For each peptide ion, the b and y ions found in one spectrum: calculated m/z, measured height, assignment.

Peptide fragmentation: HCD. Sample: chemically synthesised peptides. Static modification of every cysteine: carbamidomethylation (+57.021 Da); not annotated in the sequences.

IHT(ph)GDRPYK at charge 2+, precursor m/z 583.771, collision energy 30
147.113 (8) "y1"
251.150 (100) "b2"
310.176 (2) "y2"
407.229 (13) "y3"
432.164 (4) "b3"
510.719 (3) "b8^2+"
527.229 (61) "y8^2+"
563.330 (16) "y4"
604.213 (7) "b5"
735.378 (41) "y6"
760.314 (8) "b6"
916.392 (22) "y7"
1053.451 (2) "y8"

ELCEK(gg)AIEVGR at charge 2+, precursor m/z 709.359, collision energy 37
175.119 (13) "y1"
232.140 (28) "y2"
243.134 (7) "b2"
331.209 (38) "y3"
403.165 (5) "b3"
423.195 (3) "b6^2+"
443.759 (3) "y7^2+"
460.251 (50) "y4"
532.207 (11) "b4"
573.336 (49) "y5"
588.296 (4) "y9^2+"
644.373 (100) "y6"
845.382 (2) "b6"
886.510 (41) "y7"
1015.553 (34) "y8"
1175.584 (28) "y9"

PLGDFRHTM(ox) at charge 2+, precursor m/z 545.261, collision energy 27
166.053 (55) "y1"
211.144 (27) "b2"
267.101 (11) "y2"
268.166 (6) "b3"
383.193 (13) "b4"
412.214 (3) "b7^2+"
440.193 (14) "y7^2+"
462.738 (16) "b8^2+"
496.735 (26) "y8^2+"
560.261 (4) "y4"
686.362 (6) "b6"
707.329 (27) "y5"
822.356 (7) "y6"
823.421 (10) "b7"
879.378 (100) "y7"
992.462 (34) "y8"

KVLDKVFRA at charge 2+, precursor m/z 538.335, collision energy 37
228.171 (6) "b2"
246.156 (3) "y2"
310.698 (4) "y5^2+"
341.255 (2) "b3"
368.211 (3) "y6^2+"
393.224 (13) "y3"
424.753 (10) "y7^2+"
456.282 (9) "b4"
474.287 (6) "y8^2+"
492.293 (23) "y4"
620.388 (60) "y5"
735.415 (51) "y6"
848.499 (100) "y7"
947.567 (43) "y8"

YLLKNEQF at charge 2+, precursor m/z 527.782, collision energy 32
166.086 (100) "y1"
277.155 (53) "b2"
294.145 (7) "y2"
390.239 (7) "b3"
537.230 (5) "y4"
632.377 (5) "b5"
665.325 (29) "y5"
778.409 (82) "y6"
891.493 (13) "y7"

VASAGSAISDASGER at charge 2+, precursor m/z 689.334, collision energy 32
171.113 (37) "b2"
175.119 (10) "y1"
258.145 (22) "b3"
329.182 (5) "b4"
361.183 (6) "y3"
386.203 (5) "b5"
448.215 (8) "y4"
519.252 (36) "y5"
544.273 (4) "b7"
634.279 (22) "y6"
721.311 (100) "y7"
834.395 (76) "y8"
905.432 (58) "y9"
992.464 (39) "y10"
1049.486 (91) "y11"
1120.523 (26) "y12"
1207.555 (46) "y13"
1278.592 (8) "y14"

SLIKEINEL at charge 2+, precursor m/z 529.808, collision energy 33
132.102 (79) "y1"
201.123 (100) "b2"
261.145 (8) "y2"
314.207 (15) "b3"
375.187 (7) "y3"
399.740 (2) "b7^2+"
442.302 (8) "b4"
464.261 (5) "b8^2+"
486.292 (1) "y8^2+"
488.271 (3) "y4"
571.345 (46) "b5"
617.314 (2) "y5"
684.429 (40) "b6"
745.409 (34) "y6"
798.472 (34) "b7"
858.493 (45) "y7"
927.515 (17) "b8"